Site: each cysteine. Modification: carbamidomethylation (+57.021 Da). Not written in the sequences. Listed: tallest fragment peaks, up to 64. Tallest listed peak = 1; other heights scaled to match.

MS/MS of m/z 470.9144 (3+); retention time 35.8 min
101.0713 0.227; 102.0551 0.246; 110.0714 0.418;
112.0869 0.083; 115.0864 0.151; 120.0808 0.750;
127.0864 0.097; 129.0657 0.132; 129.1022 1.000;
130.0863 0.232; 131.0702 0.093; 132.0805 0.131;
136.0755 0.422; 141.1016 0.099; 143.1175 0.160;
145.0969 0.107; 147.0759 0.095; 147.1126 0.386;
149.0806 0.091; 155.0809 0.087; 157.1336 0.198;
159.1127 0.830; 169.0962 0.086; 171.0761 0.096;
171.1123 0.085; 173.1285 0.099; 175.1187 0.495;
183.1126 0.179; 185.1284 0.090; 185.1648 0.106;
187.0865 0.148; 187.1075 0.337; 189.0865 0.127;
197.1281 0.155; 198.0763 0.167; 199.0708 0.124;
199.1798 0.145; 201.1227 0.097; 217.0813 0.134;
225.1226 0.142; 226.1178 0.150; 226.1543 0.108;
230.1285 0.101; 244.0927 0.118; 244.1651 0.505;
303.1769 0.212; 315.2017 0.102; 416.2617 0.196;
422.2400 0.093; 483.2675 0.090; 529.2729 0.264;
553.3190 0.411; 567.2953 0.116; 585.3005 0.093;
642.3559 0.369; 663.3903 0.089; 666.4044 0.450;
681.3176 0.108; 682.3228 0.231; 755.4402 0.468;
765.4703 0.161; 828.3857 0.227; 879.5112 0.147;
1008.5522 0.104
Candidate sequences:
* VSSEENVLHIQR	0.99
Modifications: none
Calculated monoisotopic mass: 1409.7263 Da
Explained intensity: 32%
Bonds covered: 9 of 11
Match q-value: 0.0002
Species: Mus musculus
Neutral mass: 1409.721 Da
Order taken from the database: V1-S2, S3-E4
Peak labels:
101.0713 0.227 (imm Q); 102.0551 0.246 (imm E); 110.0714 0.418 (imm H);
112.0869 0.083 (imm R-NH3); 115.0864 0.151 (?); 120.0808 0.750 (?);
127.0864 0.097 (?); 129.0657 0.132 (?); 129.1022 1.000 (?);
130.0863 0.232 (?); 131.0702 0.093 (?); 132.0805 0.131 (?);
136.0755 0.422 (?); 141.1016 0.099 (?); 143.1175 0.160 (?);
145.0969 0.107 (?); 147.0759 0.095 (?); 147.1126 0.386 (?);
149.0806 0.091 (?); 155.0809 0.087 (?); 157.1336 0.198 (?);
159.1127 0.830 (a(2)); 169.0962 0.086 (b(2)-H2O); 171.0761 0.096 (?);
171.1123 0.085 (?); 173.1285 0.099 (?); 175.1187 0.495 (y(1));
183.1126 0.179 (?); 185.1284 0.090 (?); 185.1648 0.106 (?);
187.0865 0.148 (?); 187.1075 0.337 (b(2)); 189.0865 0.127 (?);
197.1281 0.155 (?); 198.0763 0.167 (?); 199.0708 0.124 (?);
199.1798 0.145 (?); 201.1227 0.097 (?); 217.0813 0.134 (?);
225.1226 0.142 (?); 226.1178 0.150 (?); 226.1543 0.108 (?);
230.1285 0.101 (?); 244.0927 0.118 (?); 244.1651 0.505 (?);
303.1769 0.212 (y(2)); 315.2017 0.102 (?); 416.2617 0.196 (y(3));
422.2400 0.093 (?); 483.2675 0.090 (?); 529.2729 0.264 (?);
553.3190 0.411 (y(4)); 567.2953 0.116 (?); 585.3005 0.093 (?);
642.3559 0.369 (?); 663.3903 0.089 (?); 666.4044 0.450 (y(5));
681.3176 0.108 (?); 682.3228 0.231 (?); 755.4402 0.468 (?);
765.4703 0.161 (y(6)); 828.3857 0.227 (?); 879.5112 0.147 (y(7));
1008.5522 0.104 (y(8))

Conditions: The sample originates from Mus musculus. The sample: strain: Fh1-/- clone 1 cell line; material: cells; genotype: Fh1 knockout; time: 48 hours culture; extract: RIME immunoprecipitation, on-bead tryptic digest. Protease for the digest: trypsin. Fragment spectra were generated by HCD and measured on Q Exactive HF.